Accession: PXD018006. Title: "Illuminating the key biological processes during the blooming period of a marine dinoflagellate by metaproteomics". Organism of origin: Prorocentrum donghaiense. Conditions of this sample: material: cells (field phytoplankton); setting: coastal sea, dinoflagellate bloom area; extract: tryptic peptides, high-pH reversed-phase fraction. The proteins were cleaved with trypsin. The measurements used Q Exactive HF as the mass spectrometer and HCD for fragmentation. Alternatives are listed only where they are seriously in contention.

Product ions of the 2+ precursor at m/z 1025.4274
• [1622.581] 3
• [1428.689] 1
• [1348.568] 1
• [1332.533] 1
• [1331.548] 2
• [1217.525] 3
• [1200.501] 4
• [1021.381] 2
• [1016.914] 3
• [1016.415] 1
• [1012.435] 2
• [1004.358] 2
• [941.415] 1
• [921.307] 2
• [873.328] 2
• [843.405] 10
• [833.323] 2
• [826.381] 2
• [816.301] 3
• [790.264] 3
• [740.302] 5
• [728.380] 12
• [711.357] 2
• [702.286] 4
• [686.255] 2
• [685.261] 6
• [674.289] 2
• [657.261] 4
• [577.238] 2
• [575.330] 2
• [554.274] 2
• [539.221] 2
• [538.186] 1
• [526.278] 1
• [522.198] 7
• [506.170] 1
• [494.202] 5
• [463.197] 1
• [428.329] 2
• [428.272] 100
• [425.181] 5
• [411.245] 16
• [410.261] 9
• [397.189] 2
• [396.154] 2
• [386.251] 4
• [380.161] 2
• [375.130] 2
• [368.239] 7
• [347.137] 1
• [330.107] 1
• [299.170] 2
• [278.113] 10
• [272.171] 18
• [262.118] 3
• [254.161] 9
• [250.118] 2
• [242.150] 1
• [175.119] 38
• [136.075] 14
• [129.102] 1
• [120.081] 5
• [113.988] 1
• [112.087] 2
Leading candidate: GGYFNYMGMADDANDPRR (prob. 99%)
Modifications: none | Molecular formula: C86H124N26O29S2 | Error: -3.2 ppm | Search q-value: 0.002 | Source protein: Uncharacterized protein (PCOR1329_LOCUS57802, A0ABN9VJQ2) | Measured neutral mass: 2048.840 Da | Order taken from the database: G1-Y3, G8-M9, A10-D11, A13-D15, P16-R17
Identified fragments: 112.087 (immonium R-NH3), 120.081 (immonium F), 136.075 (immonium Y), 175.119 (y(1)), 250.118 (a(3)), 254.161 (int(PR)), 262.118 (int(FN)), 278.113 (b(3)), 375.130 (int(GMAD)), 397.189 (a(4)), 410.261 (y(3)-H2O), 411.245 (y(3)-NH3), 425.181 (b(4)), 428.272 (y(3)), 522.198 (b(5)-NH3), 526.278 (y(4)-NH3), 539.221 (b(5)), 674.289 (a(6)), 685.261 (b(6)-NH3), 702.286 (b(6)), 711.357 (y(6)-NH3), 728.380 (y(6)), 816.301 (b(7)-NH3), 826.381 (y(7)-NH3), 833.323 (b(7)), 843.405 (y(7)), 873.328 (b(8)-NH3), 1004.358 (b(9)-NH3), 1012.435 (y(9)-NH3), 1016.415 (precursor-H2O++), 1016.914 (precursor-NH3++), 1021.381 (b(9)), 1200.501 (y(11)-NH3), 1217.525 (y(11)), 1331.548 (y(12)-NH3), 1348.568 (y(12)), 1622.581 (b(15))